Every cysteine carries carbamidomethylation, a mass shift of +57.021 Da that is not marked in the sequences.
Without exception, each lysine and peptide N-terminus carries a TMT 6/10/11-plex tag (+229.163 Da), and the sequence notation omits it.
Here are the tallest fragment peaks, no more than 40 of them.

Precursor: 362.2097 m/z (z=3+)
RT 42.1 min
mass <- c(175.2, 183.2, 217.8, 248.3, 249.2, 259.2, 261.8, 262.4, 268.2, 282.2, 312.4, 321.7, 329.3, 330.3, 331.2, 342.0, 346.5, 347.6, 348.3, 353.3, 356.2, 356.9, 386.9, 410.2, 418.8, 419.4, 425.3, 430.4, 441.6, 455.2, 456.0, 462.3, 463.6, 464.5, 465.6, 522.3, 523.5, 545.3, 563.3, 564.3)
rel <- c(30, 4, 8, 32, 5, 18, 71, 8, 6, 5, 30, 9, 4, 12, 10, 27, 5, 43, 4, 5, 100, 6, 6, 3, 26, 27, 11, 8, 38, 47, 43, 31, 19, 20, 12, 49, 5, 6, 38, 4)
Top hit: TMTPIHR (confidence 0.99)
Modified residues: only the fixed ones; Calculated mass: 1083.6062 Da; Error: +1.0 ppm; Cleavages seen: 4 of 6; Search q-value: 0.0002; Protein: Protein kinase domain-containing protein (PAPYR_478, A0ABQ8UTN7); Residues: 444-450; Organism: Paratrimastix pyriformis; Observed mass: 1083.607 Da; Order not fixed by the main ion series: T1-M2, I5-H6
Peak assignments:
175.2: y(1)
261.8: y(4)²⁺
312.4: y(5)²⁺
321.7: b(4)-H2O²⁺
356.2: prec-H2O³⁺
425.3: y(3)
462.3: b(2)
522.3: y(4)
523.5: y(4)+i
545.3: b(3)-H2O
563.3: b(3)
564.3: b(3)+i

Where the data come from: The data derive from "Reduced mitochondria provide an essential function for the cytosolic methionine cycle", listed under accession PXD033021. Derived from Paratrimastix pyriformis. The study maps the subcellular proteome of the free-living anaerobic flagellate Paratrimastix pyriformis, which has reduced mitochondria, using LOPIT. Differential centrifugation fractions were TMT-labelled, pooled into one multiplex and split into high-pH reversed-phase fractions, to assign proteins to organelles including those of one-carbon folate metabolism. Peptides were generated by digestion with trypsin. The measurements used Orbitrap Fusion as the mass spectrometer and CID for fragmentation. Fragment m/z values are accurate only to about 0.5.